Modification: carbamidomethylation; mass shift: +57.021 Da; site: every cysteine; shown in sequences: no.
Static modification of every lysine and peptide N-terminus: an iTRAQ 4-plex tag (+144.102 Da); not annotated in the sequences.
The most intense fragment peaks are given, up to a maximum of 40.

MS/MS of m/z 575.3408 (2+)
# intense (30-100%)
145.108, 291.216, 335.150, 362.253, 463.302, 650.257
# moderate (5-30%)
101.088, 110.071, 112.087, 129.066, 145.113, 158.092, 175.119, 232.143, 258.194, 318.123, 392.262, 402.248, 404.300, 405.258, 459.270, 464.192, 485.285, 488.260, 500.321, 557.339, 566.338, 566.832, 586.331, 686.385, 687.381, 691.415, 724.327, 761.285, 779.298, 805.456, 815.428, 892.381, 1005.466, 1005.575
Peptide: SLNDITAK
Confidence in the match: confident, 98%
Mods: only the fixed ones
Calculated mass: 1148.6645 Da
Matched intensity: 41%
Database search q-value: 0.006
Protein match: ATP synthase peripheral stalk subunit OSCP, mitochondrial (ATP5PO, P48047)
Residues: 91-98
Precursor neutral mass: 1148.667 Da
Stretches of unproven order: D4-I5
Assigned peaks: 291.216 = y1; 362.253 = y2; 463.302 = y3; 691.415 = y5; 805.456 = y6; 232.143 = b1; 459.270 = b3; 687.381 = b5; 566.338 = p-H2O++; 566.832 = p-NH3++

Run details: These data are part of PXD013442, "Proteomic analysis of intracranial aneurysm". Derived from Homo sapiens. Conditions of this sample: material: brain vessel tissue; groups in itraq mix: control and three intracranial aneurysm subgroups (pooled). The proteins underwent trypsin digestion. Spectra from LTQ Orbitrap, fragmentation method HCD.